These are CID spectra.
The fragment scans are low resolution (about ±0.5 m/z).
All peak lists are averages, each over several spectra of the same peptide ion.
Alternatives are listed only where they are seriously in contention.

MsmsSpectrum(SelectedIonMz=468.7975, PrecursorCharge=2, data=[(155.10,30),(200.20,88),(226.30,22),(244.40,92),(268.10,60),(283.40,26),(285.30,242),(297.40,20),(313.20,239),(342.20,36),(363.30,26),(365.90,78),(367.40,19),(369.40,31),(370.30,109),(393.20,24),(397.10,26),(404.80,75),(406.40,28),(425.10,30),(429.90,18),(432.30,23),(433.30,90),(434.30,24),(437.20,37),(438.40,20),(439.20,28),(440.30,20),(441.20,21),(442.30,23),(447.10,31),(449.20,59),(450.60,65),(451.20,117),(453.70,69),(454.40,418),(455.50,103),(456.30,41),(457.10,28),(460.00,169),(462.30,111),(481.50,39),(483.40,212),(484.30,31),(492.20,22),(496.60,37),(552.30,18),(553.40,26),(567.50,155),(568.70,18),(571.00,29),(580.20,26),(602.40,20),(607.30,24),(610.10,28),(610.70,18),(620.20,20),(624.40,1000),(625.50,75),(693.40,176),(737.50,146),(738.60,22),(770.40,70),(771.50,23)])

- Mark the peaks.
  624.40 (y6); 454.40 (y4); 285.30 (a4); 313.20 (b4); 483.40 (b6); 693.40 (b8); 460.00 (p-H2O²⁺); 567.50 (y5); 737.50 (y7); 370.30 (b5); 455.50 (y4+i); 244.40 (y2); 433.30 (y9²⁺); 200.20 (b3); 625.50 (y6+i); 484.30 (b6+i); 738.60 (y7+i); 226.30 (y2-H2O)

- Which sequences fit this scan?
  AGALGIPLPK
Posterior probability: 99%

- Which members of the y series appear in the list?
  y2, y4, y5, y6, y7 and y9.

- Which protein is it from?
  Large ribosomal subunit protein mL61 (mrp49, C6Y4D2), residues 17 to 26.